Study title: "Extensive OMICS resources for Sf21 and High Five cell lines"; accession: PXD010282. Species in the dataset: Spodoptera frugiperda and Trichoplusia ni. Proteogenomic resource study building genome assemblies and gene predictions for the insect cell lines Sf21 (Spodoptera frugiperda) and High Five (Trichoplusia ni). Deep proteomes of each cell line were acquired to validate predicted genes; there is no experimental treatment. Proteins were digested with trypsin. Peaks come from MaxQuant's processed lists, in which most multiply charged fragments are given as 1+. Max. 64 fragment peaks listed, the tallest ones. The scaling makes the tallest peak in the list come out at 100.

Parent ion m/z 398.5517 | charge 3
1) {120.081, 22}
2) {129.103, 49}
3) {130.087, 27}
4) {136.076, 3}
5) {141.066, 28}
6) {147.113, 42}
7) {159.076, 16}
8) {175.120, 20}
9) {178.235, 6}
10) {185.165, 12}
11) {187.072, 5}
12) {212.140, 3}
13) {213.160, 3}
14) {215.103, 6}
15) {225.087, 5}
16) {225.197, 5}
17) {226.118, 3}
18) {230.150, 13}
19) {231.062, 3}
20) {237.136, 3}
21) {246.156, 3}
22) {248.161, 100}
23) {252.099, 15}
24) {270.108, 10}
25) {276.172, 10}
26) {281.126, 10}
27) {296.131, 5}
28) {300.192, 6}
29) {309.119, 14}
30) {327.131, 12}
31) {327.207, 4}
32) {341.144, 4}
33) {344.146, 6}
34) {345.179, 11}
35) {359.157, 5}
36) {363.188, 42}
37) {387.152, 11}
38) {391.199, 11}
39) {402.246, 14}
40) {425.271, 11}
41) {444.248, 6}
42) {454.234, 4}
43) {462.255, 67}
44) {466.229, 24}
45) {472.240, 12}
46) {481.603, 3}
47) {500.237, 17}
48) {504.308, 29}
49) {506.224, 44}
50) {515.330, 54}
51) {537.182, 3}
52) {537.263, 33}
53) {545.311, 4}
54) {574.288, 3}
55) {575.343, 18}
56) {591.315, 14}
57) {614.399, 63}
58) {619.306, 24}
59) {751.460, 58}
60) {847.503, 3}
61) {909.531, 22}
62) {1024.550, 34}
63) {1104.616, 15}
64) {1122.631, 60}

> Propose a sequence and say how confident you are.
{"FKDDIIVDTK": "99%"}

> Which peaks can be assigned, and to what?
248.161 [y2], 462.255 [y4], 129.103 [y1-H2O], 506.224 [b4], 363.188 [y3], 147.113 [y1], 130.087 [y1-NH3], 619.306 [b5], 120.081 [Imm-F], 575.343 [y5], 591.315 [a5], 230.150 [y2-H2O], 472.240 [internal KDDI], 345.179 [y3-H2O], 391.199 [b3], 276.172 [b2], 344.146 [internal DDI], 444.248 [y4-H2O], 359.157 [internal KDD]

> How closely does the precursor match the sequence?
Compared with the calculated m/z (398.5519), the error amounts to -0.6 ppm.

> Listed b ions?
b2, b3, b4 and b5.

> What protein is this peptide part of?
Poly(A)-specific ribonuclease PARN-like (LOC113492176, A0A7E5VAL8, Trichoplusia ni), residues 204 to 213.

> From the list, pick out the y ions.
y1, y2, y3, y4 and y5.